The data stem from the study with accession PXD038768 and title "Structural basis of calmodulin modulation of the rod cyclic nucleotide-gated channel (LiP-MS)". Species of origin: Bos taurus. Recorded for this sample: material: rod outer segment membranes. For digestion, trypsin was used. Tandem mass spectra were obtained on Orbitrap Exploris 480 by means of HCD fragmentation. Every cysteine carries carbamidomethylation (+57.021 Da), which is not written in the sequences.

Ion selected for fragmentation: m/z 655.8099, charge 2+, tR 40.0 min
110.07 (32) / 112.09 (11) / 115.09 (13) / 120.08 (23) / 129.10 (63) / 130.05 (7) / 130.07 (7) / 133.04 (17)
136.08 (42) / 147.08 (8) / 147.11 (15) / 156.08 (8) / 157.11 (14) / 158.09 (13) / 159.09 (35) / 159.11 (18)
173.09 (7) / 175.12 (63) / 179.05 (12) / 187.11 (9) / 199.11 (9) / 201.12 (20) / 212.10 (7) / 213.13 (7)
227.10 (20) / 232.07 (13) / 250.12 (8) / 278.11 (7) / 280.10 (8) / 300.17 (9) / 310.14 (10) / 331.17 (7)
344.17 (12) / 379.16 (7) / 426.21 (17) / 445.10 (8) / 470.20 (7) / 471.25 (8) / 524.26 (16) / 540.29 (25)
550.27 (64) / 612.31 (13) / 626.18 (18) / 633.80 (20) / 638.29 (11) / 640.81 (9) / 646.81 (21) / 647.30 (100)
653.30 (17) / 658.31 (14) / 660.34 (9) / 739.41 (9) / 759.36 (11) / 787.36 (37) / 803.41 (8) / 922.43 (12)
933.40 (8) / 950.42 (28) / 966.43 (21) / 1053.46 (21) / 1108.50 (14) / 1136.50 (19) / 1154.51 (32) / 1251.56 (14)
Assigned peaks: {"y(1) +R": 175.12, "y(3) +YW": 524.26, "y(4) +E": 653.30, "y(7) +PSE": 966.43, "y(8) +S": 1053.46, "y(9) +T": 1154.51, "b(6)": 658.31, "b(7) +E": 787.36, "b(8) +Y": 950.42, "b(9) +W": 1136.50, "y(1)-H2O": 157.11, "y(1)-NH3": 158.09, "y(2)-NH3": 344.17, "b(8)-NH3": 933.40, "a(7)": 759.36, "a(8)": 922.43, "a(9)": 1108.50, "precursor-H2O(2+)": 646.81, "precursor-NH3(2+)": 647.30, "immonium R-NH3": 112.09, "immonium Y": 136.08, "immonium W": 159.09}
Assignment: RTSPSEEYWR 99%
Modified residues: none; Monoisotopic mass: 1309.6051 Da; Mass error: +0.1 ppm; Intensity explained: 48%; Cleavages seen: 7 of 9; Measured neutral mass: 1309.605 Da